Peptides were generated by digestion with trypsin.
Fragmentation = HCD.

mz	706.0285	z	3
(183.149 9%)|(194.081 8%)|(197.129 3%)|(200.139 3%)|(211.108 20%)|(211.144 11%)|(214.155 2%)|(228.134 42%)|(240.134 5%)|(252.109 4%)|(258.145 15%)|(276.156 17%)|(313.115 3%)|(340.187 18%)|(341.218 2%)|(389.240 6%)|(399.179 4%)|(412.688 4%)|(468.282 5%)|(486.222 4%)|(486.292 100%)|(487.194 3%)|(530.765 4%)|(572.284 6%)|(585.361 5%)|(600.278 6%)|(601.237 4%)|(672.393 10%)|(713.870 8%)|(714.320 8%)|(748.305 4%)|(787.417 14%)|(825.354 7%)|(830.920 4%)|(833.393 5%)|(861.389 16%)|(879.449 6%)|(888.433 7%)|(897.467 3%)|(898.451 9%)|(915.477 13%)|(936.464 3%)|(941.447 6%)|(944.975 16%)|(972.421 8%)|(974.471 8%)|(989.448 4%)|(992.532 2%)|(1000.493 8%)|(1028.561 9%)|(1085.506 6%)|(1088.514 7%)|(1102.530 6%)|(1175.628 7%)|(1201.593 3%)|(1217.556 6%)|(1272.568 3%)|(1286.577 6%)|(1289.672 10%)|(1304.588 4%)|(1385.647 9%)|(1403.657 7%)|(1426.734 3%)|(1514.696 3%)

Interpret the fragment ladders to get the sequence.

The precursor is at m/z 706.0285, its charge is 3+, and its neutral mass is 2115.064 Da.

The y-ion series, read from the C-terminus, with a start of 19.018 (water plus a proton):
y2 276.156: +257.138 = a gap that could be E + K, or R + T
y3 389.240: +113.084 = L/I
y4 486.292: +97.052 = P
y5 585.361: +99.069 = V
y6 672.393: +87.032 = S
y7 787.417: +115.024 = D
y8 915.477: +128.060 = Q
y9 1028.561: +113.084 = L/I
y10 1175.628: +147.067 = F
y11 1289.672: +114.044 = N
y12 1426.734: +137.062 = H
Step from the final y ion to the whole peptide (MH+): 689.34 = an unresolved gap

From the N-terminus, the b series, with one proton (1.007) as its origin:
b2 228.134: +227.127 = a gap that could be A + R, or L/I + N, or Q + V
b3 341.218: +113.084 = L/I
b 941.447: +600.229 = an unresolved gap
b 1088.514: +147.067 = F
b 1201.593: +113.079 = L/I

The complement of y 1426.734 lies 349.13 from b 341.218: a gap that could be W + Y

The steps fix [227.127]L[349.13]HNFLQDSVPL[257.138], where a mass stands for residues that they leave open. Leu and Ile weigh the same, so both are written L.

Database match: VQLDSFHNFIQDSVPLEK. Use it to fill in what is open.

- VQ: calculated 227.127, observed 227.127
- DSF: calculated 349.127, observed 349.13
- EK: calculated 257.138, observed 257.138
Total: 2115.064 Da calculated, 2115.064 Da from the precursor.

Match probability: 0.99
Interpreted peaks:
ion	m/z
int PL-CO	183.149
int VP	197.129
a2	200.139
b2-NH3	211.108
int PL	211.144
b2	228.134
int HN	252.109
y2-H2O	258.145
y2	276.156
int PLE	340.187
b3	341.218
y3	389.240
int FHN	399.179
y4-H2O	468.282
y4	486.292
int DSFH	487.194
y5	585.361
y6	672.393
y12++	713.870
y7	787.417
y14++	830.920
y15++	888.433
y8-H2O	897.467
y8-NH3	898.451
y8	915.477
y16-NH3++	936.464
b8	941.447
y16++	944.975
y17-NH3++	1000.493
y9	1028.561
b9	1088.514
y10	1175.628
b10	1201.593
y11	1289.672
y12	1426.734
b13-NH3	1514.696